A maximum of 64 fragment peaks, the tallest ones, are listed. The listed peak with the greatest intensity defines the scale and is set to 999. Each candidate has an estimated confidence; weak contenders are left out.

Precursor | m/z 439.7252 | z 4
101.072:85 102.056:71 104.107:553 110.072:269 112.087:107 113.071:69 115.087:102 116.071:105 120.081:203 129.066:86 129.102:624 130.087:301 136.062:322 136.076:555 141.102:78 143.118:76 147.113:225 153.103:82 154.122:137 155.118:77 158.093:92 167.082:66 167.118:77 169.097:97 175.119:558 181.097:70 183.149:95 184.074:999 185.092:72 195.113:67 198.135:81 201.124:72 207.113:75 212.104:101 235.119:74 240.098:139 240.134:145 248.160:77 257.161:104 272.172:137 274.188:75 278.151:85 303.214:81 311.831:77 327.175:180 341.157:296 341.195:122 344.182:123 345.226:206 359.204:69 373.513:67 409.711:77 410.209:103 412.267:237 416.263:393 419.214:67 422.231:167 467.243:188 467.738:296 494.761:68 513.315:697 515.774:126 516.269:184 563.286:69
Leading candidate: QQEKEKT[Phospho]PPPPAAVR
Match probability: 90%
Modifications: phosphorylation on T7 | Chemical formula: C73H123N22O26P | Matched intensity: 23% | Backbone bonds with an ion: 5 of 14 | Order taken from the database: Q1-P10
Marked peaks: 175.12 = y1 | 274.19 = y2 | 345.23 = y3 | 416.26 = y4 | 513.32 = y5 | 257.16 = y5^2 | 158.09 = y1-NH3 | 240.10 = b2-NH3 | 101.07 = a1 | 240.13 = internal PAA | 102.06 = imm E | 112.09 = imm R-NH3

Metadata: The origin of the sample is Neurospora crassa. The proteins underwent trypsin digestion. Acquired on Q Exactive.